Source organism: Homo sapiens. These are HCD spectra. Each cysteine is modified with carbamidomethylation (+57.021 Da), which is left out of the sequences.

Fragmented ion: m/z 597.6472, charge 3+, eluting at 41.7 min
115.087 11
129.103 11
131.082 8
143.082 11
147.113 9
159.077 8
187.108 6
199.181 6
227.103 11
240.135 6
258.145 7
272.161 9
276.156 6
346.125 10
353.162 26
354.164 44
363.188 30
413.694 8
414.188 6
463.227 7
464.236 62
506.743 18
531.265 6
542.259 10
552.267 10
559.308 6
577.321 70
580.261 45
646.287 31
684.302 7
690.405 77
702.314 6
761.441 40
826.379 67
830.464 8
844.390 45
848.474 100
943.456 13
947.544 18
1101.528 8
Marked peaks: y1 147.113, y2 276.156, y3 363.188, y4 464.236, y5 577.321, y6 690.405, y7 761.441, y8 848.474, y9 947.544, b2 143.082, b5 531.265, b6 646.287, b8 844.390, b9 943.456, b11 1101.528, y1-H2O 129.103, y2-H2O 258.145, y5-H2O 559.308, y8-H2O 830.464, b8-H2O 826.379, b8-H2O^2 413.694, b8-NH3^2 414.188, b9-H2O^2 463.227, b10-H2O^2 506.743, b11-H2O^2 542.259, a2 115.087, int SA-CO 131.082, int SA 159.077, int VS 187.108, int SAL 272.161
Peptide matches:
- AAMKEDPTVSALLTSEK - 99%
Modifications: none
Calculated monoisotopic mass: 1789.9132 Da
From protein: Glutathione S-transferase omega-1 (GSTO1, P78417)
Precursor neutral mass: 1789.920 Da